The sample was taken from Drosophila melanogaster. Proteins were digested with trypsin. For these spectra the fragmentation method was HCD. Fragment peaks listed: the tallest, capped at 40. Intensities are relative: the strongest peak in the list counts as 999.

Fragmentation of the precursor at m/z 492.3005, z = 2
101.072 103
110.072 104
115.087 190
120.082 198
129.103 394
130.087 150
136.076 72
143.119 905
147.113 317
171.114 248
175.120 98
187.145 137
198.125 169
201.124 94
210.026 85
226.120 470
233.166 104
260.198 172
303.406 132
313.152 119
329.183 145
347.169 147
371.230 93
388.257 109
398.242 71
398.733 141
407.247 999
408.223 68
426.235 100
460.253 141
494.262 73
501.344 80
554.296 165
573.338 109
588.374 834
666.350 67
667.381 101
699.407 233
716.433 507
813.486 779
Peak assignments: 147.113 y1 +K, 260.198 y2 +L, 388.257 y3 +Q, 501.344 y4 +I, 588.374 y5 +S, 716.433 y6 +Q, 813.486 y7 +P, 407.247 y7++, 171.114 b2 +AV, 129.103 y1-H2O, 130.087 y1-NH3, 371.230 y3-NH3, 699.407 y6-NH3, 398.242 y7-H2O++, 398.733 y7-NH3++, 143.119 a2, 198.125 internal PQ-CO, 201.124 internal SI, 226.120 internal PQ, 313.152 internal PQS, 329.183 internal QSI, 426.235 internal PQSI, 554.296 internal PQSIQ, 667.381 internal PQSIQL, 101.072 imm(Q)
Best candidate: AVPQSIQLK (0.99)
Elemental formula: C44H78N12O13
Monoisotopic mass: 982.5811 Da
Matched intensity: 81%
Taxon: Drosophila melanogaster
Measured neutral mass: 982.586 Da